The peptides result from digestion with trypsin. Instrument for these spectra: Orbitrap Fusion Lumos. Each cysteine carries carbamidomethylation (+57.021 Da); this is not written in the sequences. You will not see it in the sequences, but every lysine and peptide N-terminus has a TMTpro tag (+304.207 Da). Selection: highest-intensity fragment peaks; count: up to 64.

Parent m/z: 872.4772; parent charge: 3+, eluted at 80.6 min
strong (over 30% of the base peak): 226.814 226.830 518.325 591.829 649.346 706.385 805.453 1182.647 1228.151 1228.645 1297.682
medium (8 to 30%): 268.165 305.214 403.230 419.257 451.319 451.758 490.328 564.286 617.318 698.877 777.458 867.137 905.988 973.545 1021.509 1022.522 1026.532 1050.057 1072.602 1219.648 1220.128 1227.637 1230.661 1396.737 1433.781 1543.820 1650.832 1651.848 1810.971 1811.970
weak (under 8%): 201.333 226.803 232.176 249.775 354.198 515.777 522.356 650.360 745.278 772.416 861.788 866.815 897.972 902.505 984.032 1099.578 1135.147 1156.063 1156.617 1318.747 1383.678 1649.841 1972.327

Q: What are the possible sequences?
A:
1. NVMGVPAVFVN[Deamidated]GKEFGQGR, probability 99%

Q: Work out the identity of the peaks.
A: y5 564.29, y8 1182.65, y8++ 591.83, y9 1297.68, y9++ 649.35, y10 1396.74, y10++ 698.88, y11 1543.82, y11++ 772.42, y14 1810.97, y14++ 905.99, y16++ 984.03, b1 419.26, b2 518.33, b4 706.39, b5 805.45, b6 902.51, b7 973.55, b8 1072.60, b10 1318.75, b11 1433.78, a2 490.33, a5 777.46, int. VPA 268.17, intact tag 305.21, y14 iso1 1811.97

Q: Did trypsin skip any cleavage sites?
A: 1 missed, following K13.

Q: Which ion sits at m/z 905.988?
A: m/z 905.988 corresponds to y14++, i.e. the last 14 residues (PAVFVNGKEFGQGR), charge 2+.